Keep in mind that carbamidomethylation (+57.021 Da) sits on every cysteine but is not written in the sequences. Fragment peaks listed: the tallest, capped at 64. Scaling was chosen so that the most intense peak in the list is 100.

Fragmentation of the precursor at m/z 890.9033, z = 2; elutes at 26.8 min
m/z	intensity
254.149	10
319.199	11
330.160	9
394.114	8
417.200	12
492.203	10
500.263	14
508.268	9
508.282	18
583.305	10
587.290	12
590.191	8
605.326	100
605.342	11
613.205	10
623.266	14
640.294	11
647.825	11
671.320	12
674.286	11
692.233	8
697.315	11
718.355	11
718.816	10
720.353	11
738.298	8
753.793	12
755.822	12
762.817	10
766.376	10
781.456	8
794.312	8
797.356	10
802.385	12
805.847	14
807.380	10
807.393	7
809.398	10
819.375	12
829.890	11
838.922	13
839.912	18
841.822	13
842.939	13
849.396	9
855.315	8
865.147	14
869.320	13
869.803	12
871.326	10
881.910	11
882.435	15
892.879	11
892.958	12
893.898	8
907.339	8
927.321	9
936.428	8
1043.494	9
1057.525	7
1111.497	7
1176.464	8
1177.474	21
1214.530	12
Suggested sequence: VATLN(+0.98)SEEESDPPTYK
Posterior probability: 0.85
Modified residues: deamidation on N5
Elemental formula: C76H117N17O32
Monoisotopic mass: 1779.8051 Da
Precursor error: -7.3 ppm
Bond coverage: 8 of 15
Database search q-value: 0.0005
From protein: Vigilin (HDLBP, Q00341)
Protein's organism: Homo sapiens
Order not fixed by the main ion series: V1-A2, T3-N5, P13-K16
Fragment ions:
b3-H2O 254.149
b5 500.263
y4 508.282
b6 587.290
y5 605.326
y6 720.353
y14-NH3(2+) 797.356
y14(2+) 805.847
y7 807.393
prec-H2O(2+) 881.910
y8 936.428
b11 1176.464
y10-NH3 1177.474

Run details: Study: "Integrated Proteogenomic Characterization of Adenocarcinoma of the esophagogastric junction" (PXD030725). Sampled organism(s): Homo sapiens. Recorded for this sample: material: esophagogastric junction tissue. The peptides result from digestion with trypsin. These spectra were measured on autoflex.